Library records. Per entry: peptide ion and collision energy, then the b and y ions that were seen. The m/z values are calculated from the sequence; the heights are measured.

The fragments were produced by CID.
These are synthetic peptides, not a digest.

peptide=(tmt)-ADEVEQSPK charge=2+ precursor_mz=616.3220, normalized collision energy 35
BEGIN PEAKS
230.132  16 = y(4)^2
244.166  45 = y(2)
294.653  2 = y(5)^2
301.207  6 = b(1)
331.198  20 = y(3)
344.187  2 = y(6)^2
416.234  35 = b(2)
459.256  35 = y(4)
466.222  3 = y(8)^2
545.277  45 = b(3)
588.299  20 = y(5)
644.345  37 = b(4)
687.367  17 = y(6)
773.388  100 = b(5)
816.410  20 = y(7)
901.446  48 = b(6)
931.437  4 = y(8)
988.478  100 = b(7)
1085.531  3 = b(8)
END PEAKS

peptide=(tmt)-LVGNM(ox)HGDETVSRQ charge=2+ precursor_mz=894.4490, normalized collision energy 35
BEGIN PEAKS
343.254  12 = b(1)
442.323  25 = b(2)
590.326  25 = y(5)
613.387  12 = b(4)
719.368  100 = y(6)
821.414  25 = b(13)^2
1028.476  25 = y(9)
1069.530  50 = b(8)
1346.575  12 = y(12)
END PEAKS

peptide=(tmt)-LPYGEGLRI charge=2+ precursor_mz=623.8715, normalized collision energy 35
BEGIN PEAKS
229.658  4 = y(4)^2
343.254  52 = b(1)
440.307  1 = b(2)
452.748  2 = y(8)^2
458.309  30 = y(4)
558.324  14 = b(8)^2
587.351  1 = y(5)
603.370  7 = b(3)
644.373  4 = y(6)
660.392  5 = b(4)
789.434  33 = b(5)
807.436  3 = y(7)
846.456  12 = b(6)
904.489  100 = y(8)
959.540  9 = b(7)
END PEAKS